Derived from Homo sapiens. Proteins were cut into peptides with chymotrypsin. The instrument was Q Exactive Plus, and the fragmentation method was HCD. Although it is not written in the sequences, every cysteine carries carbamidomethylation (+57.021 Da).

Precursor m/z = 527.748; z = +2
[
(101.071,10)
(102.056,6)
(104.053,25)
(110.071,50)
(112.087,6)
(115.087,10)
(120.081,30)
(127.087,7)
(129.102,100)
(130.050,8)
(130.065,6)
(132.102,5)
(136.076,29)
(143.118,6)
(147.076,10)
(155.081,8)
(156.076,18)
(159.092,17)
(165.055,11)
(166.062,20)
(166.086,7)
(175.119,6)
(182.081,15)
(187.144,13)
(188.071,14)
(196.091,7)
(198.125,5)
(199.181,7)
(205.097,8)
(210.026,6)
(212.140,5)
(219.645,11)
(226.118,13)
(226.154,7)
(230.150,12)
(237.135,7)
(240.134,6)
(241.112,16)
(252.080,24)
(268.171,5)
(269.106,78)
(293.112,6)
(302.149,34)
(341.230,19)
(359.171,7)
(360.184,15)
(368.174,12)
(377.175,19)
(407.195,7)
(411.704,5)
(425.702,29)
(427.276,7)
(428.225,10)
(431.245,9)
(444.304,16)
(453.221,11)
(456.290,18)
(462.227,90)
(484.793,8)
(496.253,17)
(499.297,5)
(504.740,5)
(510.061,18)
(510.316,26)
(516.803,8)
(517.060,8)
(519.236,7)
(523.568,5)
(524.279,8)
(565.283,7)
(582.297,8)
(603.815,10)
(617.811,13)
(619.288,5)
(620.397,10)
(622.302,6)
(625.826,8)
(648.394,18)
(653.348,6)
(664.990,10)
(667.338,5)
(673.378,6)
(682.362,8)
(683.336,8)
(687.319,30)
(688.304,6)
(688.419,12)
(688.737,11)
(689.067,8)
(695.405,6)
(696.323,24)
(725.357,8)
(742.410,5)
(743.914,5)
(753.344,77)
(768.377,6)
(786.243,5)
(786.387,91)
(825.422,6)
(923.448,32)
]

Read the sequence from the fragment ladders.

The neutral mass is 1053.481 Da for the 2+ precursor at m/z 527.748.

The y ladder begins at 19.018 (water plus a proton) and is read from the C-terminus:
y1 205.097: +186.079 = W
y2 302.149: +97.052 = P
y3 359.171: +57.022 = G
y? 687.319: +328.148 = a stretch of undetermined residues
y? 786.387: +99.068 = V
y? 923.448: +137.061 = H
From: last y ion; to: whole peptide (MH+); difference: 131.04 = M

b ions, from the N-terminus, starting at a proton (1.007):
b2 269.106: +268.099 = perhaps H + M (order unknown)
b3 368.174: +99.068 = V
b4 524.279: +156.105 = R
b6 696.323: +172.044 = perhaps D + G (order unknown)
b7 753.344: +57.021 = G
How far from the last b ion to MH+ minus water? 283.13 = perhaps P + W (order unknown)

So far the sequence reads MHVR<gap 172.044>GPW, with masses in place of the unread parts.

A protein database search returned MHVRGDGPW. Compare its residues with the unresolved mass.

- GD: calculated 172.048, observed 172.044
Its calculated mass is 1053.481 Da, and the precursor gives 1053.481.

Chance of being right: 0.99
Marked peaks:
104.053: imm M
110.071: imm H
112.087: imm R-17
127.087: int GP-28
155.081: int GP
159.092: imm W
205.097: y1
237.135: int HV
241.112: a2
269.106: b2
302.149: y2
359.171: y3
368.174: b3
377.175: b7^2
425.702: b8^2
428.225: int VRGD
453.221: y8-18^2
462.227: y8^2
519.236: prec-17^2
524.279: b4
687.319: y6
696.323: b6
753.344: b7
768.377: y7-18
786.387: y7
923.448: y8